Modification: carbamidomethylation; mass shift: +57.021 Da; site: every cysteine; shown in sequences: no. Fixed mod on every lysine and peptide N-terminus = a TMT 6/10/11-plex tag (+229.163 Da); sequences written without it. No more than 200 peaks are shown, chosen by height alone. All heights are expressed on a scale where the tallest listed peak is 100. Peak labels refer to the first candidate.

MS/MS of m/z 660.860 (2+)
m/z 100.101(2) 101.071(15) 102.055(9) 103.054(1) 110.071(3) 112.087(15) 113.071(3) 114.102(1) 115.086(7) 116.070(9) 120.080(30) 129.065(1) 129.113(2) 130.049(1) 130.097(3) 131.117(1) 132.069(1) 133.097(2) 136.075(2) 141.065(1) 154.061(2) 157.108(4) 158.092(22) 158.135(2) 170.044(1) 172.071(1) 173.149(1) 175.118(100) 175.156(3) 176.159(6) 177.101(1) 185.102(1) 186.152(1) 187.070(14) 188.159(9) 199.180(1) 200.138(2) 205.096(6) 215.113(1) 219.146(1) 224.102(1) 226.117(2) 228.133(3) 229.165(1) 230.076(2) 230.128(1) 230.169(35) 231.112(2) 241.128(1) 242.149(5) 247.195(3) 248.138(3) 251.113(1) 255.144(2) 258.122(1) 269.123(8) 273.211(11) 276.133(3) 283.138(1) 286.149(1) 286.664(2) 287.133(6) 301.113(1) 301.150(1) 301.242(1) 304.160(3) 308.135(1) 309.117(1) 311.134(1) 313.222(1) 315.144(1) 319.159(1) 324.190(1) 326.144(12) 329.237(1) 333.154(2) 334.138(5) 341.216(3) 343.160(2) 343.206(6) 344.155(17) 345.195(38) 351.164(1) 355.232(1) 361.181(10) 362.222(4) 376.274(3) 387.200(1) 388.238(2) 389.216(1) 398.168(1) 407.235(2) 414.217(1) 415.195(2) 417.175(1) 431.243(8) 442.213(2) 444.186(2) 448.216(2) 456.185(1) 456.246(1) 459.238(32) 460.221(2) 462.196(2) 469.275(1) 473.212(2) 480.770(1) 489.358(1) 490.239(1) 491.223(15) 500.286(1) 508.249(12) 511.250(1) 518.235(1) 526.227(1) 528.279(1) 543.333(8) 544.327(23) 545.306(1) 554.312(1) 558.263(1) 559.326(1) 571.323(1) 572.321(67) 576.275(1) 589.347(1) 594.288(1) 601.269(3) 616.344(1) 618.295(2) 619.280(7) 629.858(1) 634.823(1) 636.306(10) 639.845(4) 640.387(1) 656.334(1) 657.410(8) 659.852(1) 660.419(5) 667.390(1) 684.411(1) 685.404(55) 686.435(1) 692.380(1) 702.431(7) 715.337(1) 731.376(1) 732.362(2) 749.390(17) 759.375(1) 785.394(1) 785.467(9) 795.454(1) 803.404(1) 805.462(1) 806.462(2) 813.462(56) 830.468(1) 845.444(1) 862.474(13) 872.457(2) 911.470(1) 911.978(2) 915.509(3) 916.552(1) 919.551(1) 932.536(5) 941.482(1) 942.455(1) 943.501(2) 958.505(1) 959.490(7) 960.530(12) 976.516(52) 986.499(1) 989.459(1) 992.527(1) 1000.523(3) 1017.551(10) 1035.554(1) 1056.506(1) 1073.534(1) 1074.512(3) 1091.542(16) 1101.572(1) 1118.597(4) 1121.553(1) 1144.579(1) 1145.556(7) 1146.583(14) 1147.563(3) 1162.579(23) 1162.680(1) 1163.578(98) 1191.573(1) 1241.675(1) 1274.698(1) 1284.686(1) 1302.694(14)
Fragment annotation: 101.071 imm Q, 102.055 imm E, 112.087 imm R-NH3, 120.080 imm F, 129.113 imm R, 157.108 y1-H2O, 158.092 y1-NH3, 175.118 y1, 177.101 int(FG-CO), 187.070 int(GE), 200.138 int(NL-CO), 205.096 int(FG), 228.133 int(NL), 230.169 intact tag, 242.149 int(LQ), 248.138 int(QF-CO), 276.133 int(QF), 286.149 y2-H2O, 287.133 y2-NH3, 304.160 y2, 333.154 int(QFG), 334.138 int(FGE), 341.216 int(NLL), 344.155 y3-NH3, 345.195 b1, 355.232 int(LLQ), 361.181 y3, 389.216 int(LQF), 431.243 a2, 442.213 b2-NH3, 459.238 b2, 462.196 int(QFGE), 469.275 int(NLLQ), 490.239 y4-H2O, 491.223 y4-NH3, 508.249 y4, 544.327 a3, 554.312 b3-H2O, 572.321 b3, 618.295 y5-H2O, 619.280 y5-NH3, 636.306 y5, 657.410 a4, 667.390 b4-H2O, 685.404 b4, 731.376 y6-H2O, 732.362 y6-NH3, 749.390 y6, 785.467 a5, 795.454 b5-H2O, 813.462 b5, 845.444 y7-NH3, 862.474 y7, 932.536 a6, 943.501 b6-NH3, 958.505 y8-H2O, 959.490 y8-NH3, 960.530 b6, 976.516 y8, 1000.523 b7-NH3, 1017.551 b7, 1118.597 a8, 1146.583 b8
Interpretation: DNLLQFGER
Assignment confidence: very high
Competing matches: none close
Modifications: only the fixed ones | Molecular formula: C55[13C]4H94N15[15N]O18 | Calculated monoisotopic mass: 1319.7037 Da | Bond coverage: 8 of 8 | From protein: EF-hand domain-containing protein (NEMVEDRAFT_v1g245074, A7SG90) | Residues: 116-124

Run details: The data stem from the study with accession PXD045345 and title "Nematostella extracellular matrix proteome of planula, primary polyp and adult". Sampled organism(s): Nematostella vectensis. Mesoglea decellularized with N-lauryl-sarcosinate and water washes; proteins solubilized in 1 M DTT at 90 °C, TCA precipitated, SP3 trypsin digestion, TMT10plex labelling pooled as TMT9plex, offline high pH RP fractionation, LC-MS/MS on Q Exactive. Sample details: material: decellularized mesoglea (extracellular matrix). The digest was prepared with trypsin. The mass spectrometer used for acquisition was Q Exactive.